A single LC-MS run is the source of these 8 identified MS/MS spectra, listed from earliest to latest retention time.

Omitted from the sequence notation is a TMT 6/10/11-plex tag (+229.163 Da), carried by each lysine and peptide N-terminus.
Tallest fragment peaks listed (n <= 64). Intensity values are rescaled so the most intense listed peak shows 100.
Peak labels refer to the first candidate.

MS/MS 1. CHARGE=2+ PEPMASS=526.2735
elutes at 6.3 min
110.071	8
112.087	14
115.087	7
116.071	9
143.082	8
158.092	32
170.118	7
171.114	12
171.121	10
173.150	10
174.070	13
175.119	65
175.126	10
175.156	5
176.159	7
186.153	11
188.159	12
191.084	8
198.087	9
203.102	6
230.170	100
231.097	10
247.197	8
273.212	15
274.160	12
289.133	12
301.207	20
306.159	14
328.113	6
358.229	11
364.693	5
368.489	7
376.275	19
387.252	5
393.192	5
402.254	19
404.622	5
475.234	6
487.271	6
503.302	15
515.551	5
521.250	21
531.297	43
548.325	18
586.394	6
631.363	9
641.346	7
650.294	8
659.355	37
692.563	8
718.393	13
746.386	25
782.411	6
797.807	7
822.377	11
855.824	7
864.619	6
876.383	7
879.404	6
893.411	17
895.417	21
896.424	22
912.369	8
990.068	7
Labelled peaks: {"112.087": "imm(R-NH3)", "158.092": "y1-NH3", "175.119": "y1", "230.170": "whole tag", "273.212": "a1", "289.133": "y2-NH3", "301.207": "b1", "306.159": "y2", "393.192": "y3", "402.254": "b2", "503.302": "a3", "521.250": "y4", "531.297": "b3", "631.363": "a4", "641.346": "b4-H2O", "650.294": "y5", "659.355": "b4", "718.393": "a5", "746.386": "b5"}
Candidate peptides: {"ATEQSMR": "99%"}
Share of listed intensity explained: 53%
Backbone bonds with an ion: 6 of 6
Protein's organism: Pisum sativum
Order taken from the database: none

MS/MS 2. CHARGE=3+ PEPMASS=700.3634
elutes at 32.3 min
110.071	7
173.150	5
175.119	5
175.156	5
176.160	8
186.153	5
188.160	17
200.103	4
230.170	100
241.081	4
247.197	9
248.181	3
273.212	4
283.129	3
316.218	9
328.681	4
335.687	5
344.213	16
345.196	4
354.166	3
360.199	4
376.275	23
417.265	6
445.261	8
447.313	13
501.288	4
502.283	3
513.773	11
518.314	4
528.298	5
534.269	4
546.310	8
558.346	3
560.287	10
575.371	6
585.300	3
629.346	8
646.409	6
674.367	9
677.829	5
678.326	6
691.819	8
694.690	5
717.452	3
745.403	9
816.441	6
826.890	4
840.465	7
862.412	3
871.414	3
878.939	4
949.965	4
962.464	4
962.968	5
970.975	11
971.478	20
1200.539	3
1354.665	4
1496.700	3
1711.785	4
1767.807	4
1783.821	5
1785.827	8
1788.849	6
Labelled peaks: {"230.170": "whole tag", "316.218": "a1", "344.213": "b1", "376.275": "y1", "417.265": "a2", "445.261": "b2", "447.313": "y2", "513.773": "y8++", "518.314": "a3", "528.298": "b3-H2O", "546.310": "b3", "558.346": "y3-NH3", "575.371": "y3", "646.409": "y4", "674.367": "b4", "694.690": "precursor-NH3+++", "717.452": "y5", "745.403": "b5", "816.441": "b6"}
Candidate peptides: {"NTTQAAQETGEAAQAK with a sodium ion in place of a proton (+21.982 Da) (unlocalised)": "90%"}
Protein's organism: Pisum sativum

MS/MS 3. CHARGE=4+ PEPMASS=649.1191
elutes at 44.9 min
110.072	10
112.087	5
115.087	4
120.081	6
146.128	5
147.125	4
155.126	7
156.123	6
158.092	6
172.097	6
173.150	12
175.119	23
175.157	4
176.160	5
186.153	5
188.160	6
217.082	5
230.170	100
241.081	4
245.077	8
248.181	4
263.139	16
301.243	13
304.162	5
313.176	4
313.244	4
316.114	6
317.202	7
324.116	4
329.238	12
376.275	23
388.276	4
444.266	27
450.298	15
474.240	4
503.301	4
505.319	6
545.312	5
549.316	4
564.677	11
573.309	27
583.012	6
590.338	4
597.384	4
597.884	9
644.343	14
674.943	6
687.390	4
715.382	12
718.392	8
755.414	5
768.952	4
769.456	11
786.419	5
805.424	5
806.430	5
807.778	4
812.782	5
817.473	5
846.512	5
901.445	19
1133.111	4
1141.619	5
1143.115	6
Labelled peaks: {"230.170": "whole tag", "301.243": "a1", "316.114": "DEA internal", "329.238": "b1", "376.275": "y1", "444.266": "b2", "450.298": "y5+++", "505.319": "y2", "545.312": "a3", "564.677": "y8+++", "573.309": "b3", "644.343": "b4", "674.943": "y5++", "687.390": "a5", "715.382": "b5", "755.414": "y14+++", "786.419": "b6", "846.512": "y8++", "901.445": "b7"}
Candidate peptides: {"VDEAAADVEDEKKEK selected as M+1": "99%"}
Share of listed intensity explained: 53%
Backbone bonds with an ion: 10 of 14
Protein's organism: Pisum sativum
Order taken from the database: V8-D10, E11-K13

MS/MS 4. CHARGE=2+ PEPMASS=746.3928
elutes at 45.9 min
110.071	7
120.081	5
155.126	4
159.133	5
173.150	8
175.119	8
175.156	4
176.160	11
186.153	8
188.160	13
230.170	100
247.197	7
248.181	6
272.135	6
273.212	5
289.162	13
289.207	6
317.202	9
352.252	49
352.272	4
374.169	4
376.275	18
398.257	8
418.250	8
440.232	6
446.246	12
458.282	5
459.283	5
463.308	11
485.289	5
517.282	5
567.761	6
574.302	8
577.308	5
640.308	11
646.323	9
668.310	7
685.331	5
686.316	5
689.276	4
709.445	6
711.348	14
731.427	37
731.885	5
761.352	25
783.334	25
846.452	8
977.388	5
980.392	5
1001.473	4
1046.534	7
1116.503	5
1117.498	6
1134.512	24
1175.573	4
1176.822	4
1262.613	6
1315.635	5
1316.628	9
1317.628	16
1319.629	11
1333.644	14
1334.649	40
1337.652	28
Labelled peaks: {"120.081": "imm(F)", "230.170": "whole tag", "289.207": "a1", "317.202": "b1", "376.275": "y1", "418.250": "a2", "446.246": "b2", "463.308": "y2", "517.282": "b3", "646.323": "b4", "709.445": "y4", "783.334": "b5", "846.452": "y5", "1046.534": "y7", "1116.503": "b8", "1117.498": "b8 13C", "1175.573": "y8"}
Candidate peptides: {"SEAEDVFSK plus a sodium ion in place of a proton (+21.982 Da), site not determined": "90%"}

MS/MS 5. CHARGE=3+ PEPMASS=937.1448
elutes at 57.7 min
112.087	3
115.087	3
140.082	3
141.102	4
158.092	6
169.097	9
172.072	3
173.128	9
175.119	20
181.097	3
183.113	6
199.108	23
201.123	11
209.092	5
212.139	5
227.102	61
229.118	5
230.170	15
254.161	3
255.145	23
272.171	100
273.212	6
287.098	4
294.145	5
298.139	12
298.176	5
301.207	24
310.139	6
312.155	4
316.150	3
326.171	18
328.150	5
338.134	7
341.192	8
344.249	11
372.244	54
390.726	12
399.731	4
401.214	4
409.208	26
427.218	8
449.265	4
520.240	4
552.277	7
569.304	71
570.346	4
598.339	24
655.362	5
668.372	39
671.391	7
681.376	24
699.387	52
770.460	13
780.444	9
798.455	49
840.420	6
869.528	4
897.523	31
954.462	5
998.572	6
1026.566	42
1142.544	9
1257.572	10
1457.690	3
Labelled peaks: {"112.087": "imm(R-NH3)", "141.102": "AP-CO internal", "158.092": "y1-NH3", "169.097": "AP internal", "172.072": "NG internal", "173.128": "TV-CO internal", "175.119": "y1", "183.113": "TV-H2O internal", "199.108": "PE-CO internal", "201.123": "TV internal", "209.092": "PE-H2O internal", "227.102": "PE internal", "229.118": "VE internal", "230.170": "whole tag", "254.161": "y2-H2O", "255.145": "y2-NH3", "272.171": "y2", "273.212": "a1", "287.098": "NGD internal", "298.139": "APE internal", "301.207": "b1", "310.139": "PET-H2O internal", "312.155": "DVP internal", "316.150": "TVD internal", "326.171": "VEP internal", "328.150": "PET internal", "344.249": "a2", "372.244": "b2", "401.214": "y3", "427.218": "PETV internal", "552.277": "y5-NH3", "569.304": "y5", "570.346": "a4", "598.339": "b4", "668.372": "y6", "671.391": "a5", "681.376": "b5-H2O", "699.387": "b5", "770.460": "a6", "780.444": "b6-H2O", "798.455": "b6", "840.420": "y8", "869.528": "a7", "897.523": "b7", "954.462": "y9", "998.572": "a8", "1026.566": "b8", "1142.544": "y11", "1257.572": "y12", "1457.690": "y14"}
Candidate peptides: {"AAPETVVEPEVTVDSTNGDVPAEPR selected as M+1": "99%"}
Share of listed intensity explained: 90%
Backbone bonds with an ion: 17 of 24
Order taken from the database: P3-E4, P9-V11, T12-V13, S15-T16, G18-D19, P21-A22

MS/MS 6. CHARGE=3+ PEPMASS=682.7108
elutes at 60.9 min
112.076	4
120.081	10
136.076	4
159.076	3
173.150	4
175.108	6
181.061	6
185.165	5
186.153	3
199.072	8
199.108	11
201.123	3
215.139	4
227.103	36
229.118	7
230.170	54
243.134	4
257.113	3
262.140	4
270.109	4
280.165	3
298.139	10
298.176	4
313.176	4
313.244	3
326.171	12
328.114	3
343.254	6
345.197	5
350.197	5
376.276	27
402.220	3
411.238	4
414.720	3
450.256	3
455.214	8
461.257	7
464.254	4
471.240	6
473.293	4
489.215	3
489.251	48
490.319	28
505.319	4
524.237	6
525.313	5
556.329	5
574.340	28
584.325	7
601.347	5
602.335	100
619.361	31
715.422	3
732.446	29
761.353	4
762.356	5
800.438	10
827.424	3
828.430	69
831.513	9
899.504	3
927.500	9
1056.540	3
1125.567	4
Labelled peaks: {"159.076": "SA internal", "199.108": "PE-CO internal", "201.123": "SI internal", "215.139": "IE-CO internal", "227.103": "PE internal", "229.118": "EV internal", "230.170": "whole tag", "243.134": "IE internal", "280.165": "SIP-H2O internal", "298.176": "SIP internal", "326.171": "PEV internal", "345.197": "b1", "376.276": "y1", "402.220": "b2", "455.214": "PEVE internal", "461.257": "a3", "471.240": "b3-H2O", "473.293": "y2-NH3", "489.251": "b3", "490.319": "y2", "574.340": "a4", "584.325": "b4-H2O", "601.347": "y3-H2O", "602.335": "b4", "619.361": "y3", "715.422": "y4-NH3", "732.446": "y4", "800.438": "a6", "828.430": "b6", "831.513": "y5", "899.504": "a7", "927.500": "b7", "1056.540": "b8", "1125.567": "b9-H2O"}
Candidate peptides: {"DGSIPEVESAVIENK selected as M+1": "99%"}
Share of listed intensity explained: 80%
Backbone bonds with an ion: 12 of 14
Protein's organism: Pisum sativum
Order taken from the database: P5-E6, S9-A10

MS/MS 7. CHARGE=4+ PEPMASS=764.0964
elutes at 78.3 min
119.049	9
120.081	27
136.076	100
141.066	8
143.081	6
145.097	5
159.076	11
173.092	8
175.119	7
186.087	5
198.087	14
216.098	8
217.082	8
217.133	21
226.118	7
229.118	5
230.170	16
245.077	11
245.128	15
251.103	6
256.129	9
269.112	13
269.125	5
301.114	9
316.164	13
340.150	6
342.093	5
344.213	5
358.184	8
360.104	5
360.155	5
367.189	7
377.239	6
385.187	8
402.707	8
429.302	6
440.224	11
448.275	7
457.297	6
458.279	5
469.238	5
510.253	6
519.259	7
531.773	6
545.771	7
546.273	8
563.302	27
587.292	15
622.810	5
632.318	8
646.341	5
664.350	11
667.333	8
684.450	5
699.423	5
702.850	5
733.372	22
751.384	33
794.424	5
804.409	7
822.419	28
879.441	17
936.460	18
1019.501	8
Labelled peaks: {"120.081": "imm(F)", "136.076": "imm(Y)", "141.066": "SA-H2O internal", "143.081": "AA internal", "145.097": "TA-CO internal", "159.076": "SA internal", "173.092": "TA internal", "186.087": "AGG internal", "198.087": "SAG-H2O internal", "216.098": "SAG internal", "217.082": "DT internal", "217.133": "PF-CO internal", "229.118": "DL internal", "230.170": "whole tag", "245.077": "DE internal", "245.128": "PF internal", "251.103": "y2-H2O", "269.112": "y2", "301.114": "GGAD internal", "316.164": "PFA internal", "342.093": "DED-H2O internal", "360.104": "DED internal", "360.155": "DPF internal", "377.239": "b1", "448.275": "b2", "563.302": "b3", "646.341": "b4-H2O", "664.350": "b4", "733.372": "b5-H2O", "751.384": "b5", "794.424": "a6", "804.409": "b6-H2O", "822.419": "b6", "879.441": "b7", "936.460": "b8", "1019.501": "b9-H2O"}
Candidate peptides: {"FADTSAGGTATAAADPFASAGGADEDDLYS selected as M+2": "90%"}
Share of listed intensity explained: 72%
Backbone bonds with an ion: 9 of 29
Protein's organism: Pisum sativum
Order taken from the database: T9-L28, Y29-S30

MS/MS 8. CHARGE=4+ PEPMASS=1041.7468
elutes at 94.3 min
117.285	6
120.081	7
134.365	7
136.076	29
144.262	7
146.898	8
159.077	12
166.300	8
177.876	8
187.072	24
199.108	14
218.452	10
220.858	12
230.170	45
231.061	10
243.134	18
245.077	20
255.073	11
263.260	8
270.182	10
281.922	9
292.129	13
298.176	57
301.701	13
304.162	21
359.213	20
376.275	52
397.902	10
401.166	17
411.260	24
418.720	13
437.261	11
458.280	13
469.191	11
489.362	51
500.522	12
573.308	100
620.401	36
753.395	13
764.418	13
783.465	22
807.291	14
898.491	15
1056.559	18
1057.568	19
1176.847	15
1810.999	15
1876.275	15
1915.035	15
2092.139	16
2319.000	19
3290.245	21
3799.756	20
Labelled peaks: {"136.076": "imm(Y)", "230.170": "whole tag", "359.213": "b1", "376.275": "y1", "401.166": "DGVE internal", "458.280": "b2", "489.362": "y2", "573.308": "b3", "620.401": "y3", "753.395": "b5-H2O", "783.465": "y4", "898.491": "y5", "1056.559": "y7", "1057.568": "y7 13C"}
Candidate peptides: {"EVDPTTGEADDDGVEDEYQLEDLEIVSADYMLK selected as M+2": "90%"}
Share of listed intensity explained: 45%
Backbone bonds with an ion: 9 of 32
Protein's organism: Pisum sativum
Order taken from the database: P4-V26, S27-A28

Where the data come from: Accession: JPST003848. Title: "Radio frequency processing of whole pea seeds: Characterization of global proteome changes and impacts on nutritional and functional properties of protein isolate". The sample was prepared from Lathyrus oleraceus subsp. oleraceus. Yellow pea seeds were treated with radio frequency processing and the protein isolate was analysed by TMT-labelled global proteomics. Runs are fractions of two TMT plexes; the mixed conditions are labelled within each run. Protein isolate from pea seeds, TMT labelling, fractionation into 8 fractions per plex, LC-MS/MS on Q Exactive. Sample conditions: material: seed protein isolate. Proteolysis was carried out with trypsin. Spectra were recorded on Q Exactive using HCD fragmentation.